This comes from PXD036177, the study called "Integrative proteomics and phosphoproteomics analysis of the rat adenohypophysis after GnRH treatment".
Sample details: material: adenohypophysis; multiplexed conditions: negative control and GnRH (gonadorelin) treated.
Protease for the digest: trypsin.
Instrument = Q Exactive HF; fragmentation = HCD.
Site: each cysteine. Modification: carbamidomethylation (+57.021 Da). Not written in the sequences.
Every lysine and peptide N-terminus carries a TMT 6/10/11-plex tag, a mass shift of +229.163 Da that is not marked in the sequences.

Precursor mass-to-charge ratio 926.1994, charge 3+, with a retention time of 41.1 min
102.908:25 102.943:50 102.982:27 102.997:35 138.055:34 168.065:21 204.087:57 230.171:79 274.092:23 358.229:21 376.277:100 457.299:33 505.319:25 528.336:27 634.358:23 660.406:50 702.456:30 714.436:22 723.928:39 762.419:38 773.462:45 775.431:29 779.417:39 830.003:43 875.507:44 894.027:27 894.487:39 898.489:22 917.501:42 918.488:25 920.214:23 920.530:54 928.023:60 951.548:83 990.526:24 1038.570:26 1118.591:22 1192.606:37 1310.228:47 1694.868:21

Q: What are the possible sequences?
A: KDKEEEVIQDIQEEK (confidence 99%)

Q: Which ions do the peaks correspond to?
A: y1 = 376.277 | y2 = 505.319 | y3 = 634.358 | y4 = 762.419 | y5 = 875.507 | y6 = 990.526 | y7 = 1118.591 | b2 = 702.456 | b6++ = 723.928 | b7++ = 773.462 | b8++ = 830.003 | b9++ = 894.027 | b10++ = 951.548 | p-NH3+++ = 920.530 | tag ion = 230.171
Likely interfering peptide: GAVASVTFDDFHK, 2+, precursor 926.51. Ions: b2 = 358.229 | b3 = 457.299 | b4 = 528.336 | y3 = 660.406 | b6 = 714.436 | y4 = 775.431 | b10 = 1192.606